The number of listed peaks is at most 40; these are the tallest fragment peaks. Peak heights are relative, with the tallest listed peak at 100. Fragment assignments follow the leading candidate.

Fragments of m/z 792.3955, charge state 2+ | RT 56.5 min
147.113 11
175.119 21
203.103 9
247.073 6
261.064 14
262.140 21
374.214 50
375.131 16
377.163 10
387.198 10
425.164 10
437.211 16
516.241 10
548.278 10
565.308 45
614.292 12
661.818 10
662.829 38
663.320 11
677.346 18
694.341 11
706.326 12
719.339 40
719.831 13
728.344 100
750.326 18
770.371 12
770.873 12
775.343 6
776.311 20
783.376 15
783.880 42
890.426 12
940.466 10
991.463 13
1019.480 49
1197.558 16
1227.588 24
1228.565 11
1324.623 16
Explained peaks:
- 1019.480: b8+
- 565.308: y4+
- 783.880: p-NH3++
- 719.339: b11++
- 262.140: y2+
- 677.346: y10++
- 437.211: b7-NH3++
- 783.376: p-H2O++
- 890.426: b7+
- 694.341: y5+
- 147.113: y1+
- 387.198: b3+
- 516.241: b4+
- 661.818: b10++
- 548.278: y4-NH3+
- 203.103: a2+
Suggested sequence: TEREQFVEFRDK
ID confidence: 0.99
Other candidates: none
Modified residues: none | Formula: C69H106N20O23 | Calculated monoisotopic mass: 1582.7740 Da | Mass error: +1.6 ppm | Cleavages seen: 7 of 11 | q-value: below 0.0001 | Taxon: Homo sapiens | Neutral mass: 1582.776 Da | Residues whose order the peaks leave open: T1-E2, Q5-V7, F9-R10

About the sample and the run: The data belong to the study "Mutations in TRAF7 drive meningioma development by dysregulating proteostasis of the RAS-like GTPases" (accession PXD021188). The biological source of the sample is Homo sapiens. Recorded for this sample: material: primary meningeal cells; extract: tryptic digest, total proteome. Cleavage enzyme: trypsin. The spectra were recorded on Q Exactive HF.